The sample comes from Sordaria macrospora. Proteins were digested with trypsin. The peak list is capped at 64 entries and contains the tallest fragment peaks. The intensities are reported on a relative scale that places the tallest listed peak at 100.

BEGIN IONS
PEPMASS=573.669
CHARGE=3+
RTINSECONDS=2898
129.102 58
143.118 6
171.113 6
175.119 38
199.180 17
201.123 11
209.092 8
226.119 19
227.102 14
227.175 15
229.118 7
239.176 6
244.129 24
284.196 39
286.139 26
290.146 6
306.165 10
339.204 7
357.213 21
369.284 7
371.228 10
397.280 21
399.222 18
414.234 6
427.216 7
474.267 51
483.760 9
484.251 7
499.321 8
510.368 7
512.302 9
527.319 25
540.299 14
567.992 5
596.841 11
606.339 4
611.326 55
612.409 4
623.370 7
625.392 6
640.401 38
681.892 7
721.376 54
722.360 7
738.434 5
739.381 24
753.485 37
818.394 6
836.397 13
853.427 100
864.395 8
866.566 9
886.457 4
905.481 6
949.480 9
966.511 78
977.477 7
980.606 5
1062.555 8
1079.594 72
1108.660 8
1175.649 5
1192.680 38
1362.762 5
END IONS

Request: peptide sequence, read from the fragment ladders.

The precursor ion (m/z 573.669, charge 3+) has a neutral mass of 1717.985 Da.

Starting from water plus a proton (19.018), the y series reads from the C-terminus:
y1 175.119: +156.101 = R
y2 290.146: +115.027 = D
y4 474.267: +184.121 = a mass that would fit A + L/I
y5 611.326: +137.059 = H
y6 739.381: +128.055 = Q
y7 853.427: +114.046 = N
y8 966.511: +113.084 = L/I
y9 1079.594: +113.083 = L/I
y10 1192.680: +113.086 = L/I
The last y ion falls 526.31 short of MH+, which corresponds to a stretch that the mass alone does not identify

Beginning at a proton (1.007), read the b ions from the N-terminus:
b2 244.129: +243.122 = a mass that would fit D + K, or R + S
b3 357.213: +113.084 = L/I
b4 414.234: +57.021 = G
b5 527.319: +113.085 = L/I
b6 640.401: +113.082 = L/I
b7 753.485: +113.084 = L/I
b8 866.566: +113.081 = L/I
b9 980.606: +114.040 = N
b10 1108.660: +128.054 = Q

So far the sequence reads <243.122>LGLLLLNQH<184.121>DR, with masses in place of the unread parts. L = Leu or Ile.

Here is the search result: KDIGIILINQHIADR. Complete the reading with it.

Gap 243.122 -> KD (243.122)
Gap 184.121 -> IA (184.121)
The peptide's calculated mass is 1717.984 Da.

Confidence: confident, 99%
Peak assignments: 143.118 [int(IG-28)]; 171.113 [int(IG)]; 175.119 [y1]; 199.180 [int(II-28)]; 201.123 [int(DI-28)]; 226.119 [b2-18]; 227.102 [b2-17]; 227.175 [int(II)]; 229.118 [int(DI)]; 244.129 [b2]; 284.196 [int(IGI)]; 286.139 [int(DIG)]; 290.146 [y2]; 306.165 [y5^2]; 339.204 [b3-18]; 357.213 [b3]; 397.280 [int(IGII)]; 399.222 [int(DIGI)]; 414.234 [b4]; 427.216 [y7^2]; 474.267 [y4]; 483.760 [y8^2]; 499.321 [a5]; 527.319 [b5]; 540.299 [y9^2]; 567.992 [p-17^3]; 596.841 [y10^2]; 611.326 [y5]; 612.409 [a6]; 623.370 [b11^2]; 640.401 [b6]; 681.892 [y12^2]; 721.376 [y6-18]; 722.360 [y6-17]; 738.434 [y13^2]; 739.381 [y6]; 753.485 [b7]; 836.397 [y7-17]; 853.427 [y7]; 866.566 [b8]; 949.480 [y8-17]; 966.511 [y8]; 980.606 [b9]; 1062.555 [y9-17]; 1079.594 [y9]; 1108.660 [b10]; 1175.649 [y10-17]; 1192.680 [y10]